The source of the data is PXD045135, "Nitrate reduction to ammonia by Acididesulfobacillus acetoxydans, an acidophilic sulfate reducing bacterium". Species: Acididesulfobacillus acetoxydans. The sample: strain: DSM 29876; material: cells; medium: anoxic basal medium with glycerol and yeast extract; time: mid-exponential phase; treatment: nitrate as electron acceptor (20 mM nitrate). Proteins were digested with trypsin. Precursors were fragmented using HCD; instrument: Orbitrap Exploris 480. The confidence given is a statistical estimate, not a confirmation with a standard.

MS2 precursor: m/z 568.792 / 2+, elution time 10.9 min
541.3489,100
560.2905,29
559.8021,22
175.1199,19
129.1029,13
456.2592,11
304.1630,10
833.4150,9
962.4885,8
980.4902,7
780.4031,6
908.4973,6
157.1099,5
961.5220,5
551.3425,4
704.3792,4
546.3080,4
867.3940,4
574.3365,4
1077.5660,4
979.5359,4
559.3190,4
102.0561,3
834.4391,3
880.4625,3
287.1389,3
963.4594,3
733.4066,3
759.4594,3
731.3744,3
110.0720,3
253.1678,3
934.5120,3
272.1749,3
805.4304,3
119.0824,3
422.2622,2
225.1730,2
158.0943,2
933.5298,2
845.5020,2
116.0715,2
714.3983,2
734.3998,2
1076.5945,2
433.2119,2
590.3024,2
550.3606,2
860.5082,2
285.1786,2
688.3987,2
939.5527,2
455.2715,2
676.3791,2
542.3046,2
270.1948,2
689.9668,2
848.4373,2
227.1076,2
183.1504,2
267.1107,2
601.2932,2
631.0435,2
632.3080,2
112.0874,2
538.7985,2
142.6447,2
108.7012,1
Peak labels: y(1) +R (175.1199), y(2) +E (304.1630), y(3) +E (433.2119), y(7) (867.3940), y(8) +I (980.4902), b(2) +RI (270.1948), b(6) (704.3792), b(7) +E (833.4150), y(1)-H2O (157.1099), y(1)-NH3 (158.0943), y(2)-NH3 (287.1389), y(8)-NH3 (963.4594), b(2)-NH3 (253.1678), a(7) (805.4304), precursor-NH3(2+) (560.2905), imm(E) (102.0561), imm(R-NH3) (112.0874)
Ranked matches: {"RIAFSEEER": "99%"}
Molecular formula: C48H77N15O17
Calculated monoisotopic mass: 1135.5622 Da
Intensity explained: 29%
Backbone bonds with an ion: 5 of 8
Protein's organism: Acididesulfobacillus acetoxydans
Probably mixed in: RVTYGVGVER [z=2] - b(6) (676.3791), b(7) (733.4066), y(8) (880.4625), b(9) (961.5220), y(9) (979.5359)